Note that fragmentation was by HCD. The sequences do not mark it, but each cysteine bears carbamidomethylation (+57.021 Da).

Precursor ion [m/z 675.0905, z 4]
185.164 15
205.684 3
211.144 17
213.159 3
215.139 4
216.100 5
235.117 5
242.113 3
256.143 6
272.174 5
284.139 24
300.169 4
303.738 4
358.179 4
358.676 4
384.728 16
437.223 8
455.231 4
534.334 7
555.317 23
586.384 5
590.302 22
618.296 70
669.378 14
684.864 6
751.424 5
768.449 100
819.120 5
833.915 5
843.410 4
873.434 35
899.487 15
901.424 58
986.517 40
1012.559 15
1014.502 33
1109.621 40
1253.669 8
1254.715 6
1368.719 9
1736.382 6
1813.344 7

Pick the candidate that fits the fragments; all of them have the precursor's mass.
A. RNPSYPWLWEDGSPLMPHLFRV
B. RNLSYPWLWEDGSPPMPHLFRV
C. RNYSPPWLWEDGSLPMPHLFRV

The answer is RNPSYPWLWEDGSPLMPHLFRV, option A. Ion types: b and y; matched: 15 for A, 4 for B and 13 for C.

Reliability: 0.99
Fragment matches: y_4 (534.334), y_6 (768.449), y_6^2 (384.728), y_7 (899.487), y_8 (1012.559), y_9 (1109.621), y_9^2 (555.317), y_11 (1253.669), y_12 (1368.719), y_12^2 (684.864), b_4 (455.231), b_5 (618.296), b_6^2 (358.179), b_7 (901.424), b_8 (1014.502), y_6-NH3 (751.424), y_14-NH3^2 (833.915), b_4-H2O (437.223), a_5 (590.302), a_7 (873.434), a_8 (986.517), int PL (211.144), int PH (235.117), int GSP (242.113), int PW-CO (256.143), int WL-CO (272.174), int PW (284.139), int WL (300.169)